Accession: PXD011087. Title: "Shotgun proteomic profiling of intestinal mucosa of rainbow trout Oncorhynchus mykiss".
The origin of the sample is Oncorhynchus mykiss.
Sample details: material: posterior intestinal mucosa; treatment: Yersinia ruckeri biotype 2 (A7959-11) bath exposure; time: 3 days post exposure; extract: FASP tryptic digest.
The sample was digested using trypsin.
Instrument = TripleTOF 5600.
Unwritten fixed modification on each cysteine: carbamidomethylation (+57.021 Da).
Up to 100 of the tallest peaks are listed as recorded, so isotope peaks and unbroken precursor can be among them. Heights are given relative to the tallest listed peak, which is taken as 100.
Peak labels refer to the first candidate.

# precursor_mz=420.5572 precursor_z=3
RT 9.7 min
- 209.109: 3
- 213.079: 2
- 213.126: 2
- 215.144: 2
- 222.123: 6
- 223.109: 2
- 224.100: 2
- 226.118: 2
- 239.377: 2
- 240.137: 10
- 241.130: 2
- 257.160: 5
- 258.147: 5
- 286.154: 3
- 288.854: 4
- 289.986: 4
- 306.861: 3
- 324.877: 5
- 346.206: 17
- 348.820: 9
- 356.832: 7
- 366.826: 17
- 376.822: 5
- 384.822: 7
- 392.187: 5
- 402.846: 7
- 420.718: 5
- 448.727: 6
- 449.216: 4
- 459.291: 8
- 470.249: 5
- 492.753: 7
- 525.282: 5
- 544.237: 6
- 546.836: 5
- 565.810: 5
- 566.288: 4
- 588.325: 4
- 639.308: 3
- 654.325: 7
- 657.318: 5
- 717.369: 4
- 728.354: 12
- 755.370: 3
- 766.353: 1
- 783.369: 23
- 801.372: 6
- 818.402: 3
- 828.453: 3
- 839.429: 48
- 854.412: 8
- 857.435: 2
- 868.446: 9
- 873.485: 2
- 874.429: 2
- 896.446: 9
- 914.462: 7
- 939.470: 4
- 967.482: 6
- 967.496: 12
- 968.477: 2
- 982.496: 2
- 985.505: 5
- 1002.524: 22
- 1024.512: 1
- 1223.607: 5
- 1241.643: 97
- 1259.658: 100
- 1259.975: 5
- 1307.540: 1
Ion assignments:
240.137	b2-H2O
257.160	y2-H2O
258.147	b2
286.154	y5-NH3^2+
346.206	y3
392.187	b6-H2O^2+
448.727	b7-H2O^2+
449.216	b7-NH3^2+
459.291	y4
492.753	y8-H2O^2+
525.282	b4-H2O
544.237	int EREE
565.810	y9^2+
588.325	y5
654.325	b5-H2O
717.369	y6
783.369	b6-H2O
801.372	b6
873.485	y7
896.446	b7-H2O
914.462	b7
967.482	b8-H2O
985.505	b8
1002.524	y8
1259.658	p
Peptide candidates:
1) EKEREEIAQK - 99%
Mods: none; Theoretical neutral mass: 1258.6517 Da; Explained intensity: 46%; Neutral mass: 1258.650 Da; Order taken from the database: Q9-K10